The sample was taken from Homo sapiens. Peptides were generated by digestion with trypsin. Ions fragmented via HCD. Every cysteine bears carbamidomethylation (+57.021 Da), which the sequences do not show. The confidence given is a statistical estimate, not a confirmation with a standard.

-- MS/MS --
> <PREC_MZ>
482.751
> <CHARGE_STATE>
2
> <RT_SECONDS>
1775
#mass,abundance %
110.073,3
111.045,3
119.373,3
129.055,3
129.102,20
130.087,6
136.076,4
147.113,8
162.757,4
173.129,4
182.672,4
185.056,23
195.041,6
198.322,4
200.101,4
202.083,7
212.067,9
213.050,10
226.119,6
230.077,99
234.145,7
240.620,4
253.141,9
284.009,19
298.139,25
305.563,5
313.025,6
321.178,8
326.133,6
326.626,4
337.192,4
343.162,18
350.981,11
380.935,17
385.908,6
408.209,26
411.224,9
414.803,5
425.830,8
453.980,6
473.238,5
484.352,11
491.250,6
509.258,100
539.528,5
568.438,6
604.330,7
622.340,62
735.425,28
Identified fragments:
147.113 → y(1)
234.145 → y(2)
321.178 → y(3)
408.209 → y(4)
509.258 → y(5)
622.340 → y(6)
735.425 → y(7)
230.077 → b(2)
343.162 → b(3)
129.102 → y(1)-H2O
130.087 → y(1)-NH3
491.250 → y(5)-H2O
604.330 → y(6)-H2O
212.067 → b(2)-H2O
213.050 → b(2)-NH3
326.133 → b(3)-NH3
202.083 → a(2)
Candidates:
  DNLLTSSSK: firm
PTMs: none; Monoisotopic mass: 963.4873 Da; Share of listed intensity explained: 65%; Protein match: Ataxin-7-like protein 1 (ATXN7L1, Q9ULK2); Residues: 170-178; Organism: Homo sapiens; Observed mass: 963.487 Da